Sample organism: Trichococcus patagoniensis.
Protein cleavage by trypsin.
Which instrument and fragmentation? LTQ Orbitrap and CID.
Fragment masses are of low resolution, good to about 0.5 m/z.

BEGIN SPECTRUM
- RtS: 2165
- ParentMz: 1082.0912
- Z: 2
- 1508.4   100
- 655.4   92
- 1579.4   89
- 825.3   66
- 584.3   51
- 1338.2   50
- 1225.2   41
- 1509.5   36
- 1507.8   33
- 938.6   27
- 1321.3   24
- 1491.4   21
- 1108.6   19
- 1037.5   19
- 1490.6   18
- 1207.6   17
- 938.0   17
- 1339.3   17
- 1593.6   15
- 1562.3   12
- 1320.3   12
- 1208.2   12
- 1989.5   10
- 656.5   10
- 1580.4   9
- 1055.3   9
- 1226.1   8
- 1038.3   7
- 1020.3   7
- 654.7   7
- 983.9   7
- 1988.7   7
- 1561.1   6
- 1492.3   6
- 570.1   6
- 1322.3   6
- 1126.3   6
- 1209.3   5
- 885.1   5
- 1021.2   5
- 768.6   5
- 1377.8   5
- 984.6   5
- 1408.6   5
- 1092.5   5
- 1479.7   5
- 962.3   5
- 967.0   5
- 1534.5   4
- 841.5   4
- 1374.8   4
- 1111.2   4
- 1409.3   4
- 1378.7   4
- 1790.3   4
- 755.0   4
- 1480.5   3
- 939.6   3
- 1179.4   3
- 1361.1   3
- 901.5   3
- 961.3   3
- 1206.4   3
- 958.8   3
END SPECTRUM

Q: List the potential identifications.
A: GAINDVNANDAAVIGIAPNVVR (prob. 99%)

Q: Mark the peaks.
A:
ion	m/z
b6	570.1
y5	584.3
y6	655.4
y6 isotope	656.5
y8	825.3
a9	841.5
y9	938.6
y9 isotope	939.6
y10	1037.5
b11-NH3	1038.3
b11	1055.3
y11	1108.6
b12	1126.3
y12	1179.4
b13-H2O	1207.6
b13-NH3	1208.2
b13-NH3 isotope	1209.3
b13	1225.2
b13 isotope	1226.1
b14-H2O	1320.3
b14-NH3	1321.3
b14-NH3 isotope	1322.3
y14	1408.6
y15	1479.7
y15 isotope	1480.5
b16-H2O	1490.6
b16	1508.4
b16 isotope	1509.5
b17	1579.4
b17 isotope	1580.4
y16	1593.6

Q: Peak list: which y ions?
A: y5, y6, y8, y9, y10, y11, y12, y14, y15 and y16.

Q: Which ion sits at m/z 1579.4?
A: The peak at m/z 1579.4 comes from b17, that is, the first 17 residues (GAINDVNANDAAVIGIA), charge 1+.

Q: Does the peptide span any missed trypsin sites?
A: Zero.

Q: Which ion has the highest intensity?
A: The peak at m/z 1508.4 is assigned to b16, which represents the first 16 residues (GAINDVNANDAAVIGI), charge 1+.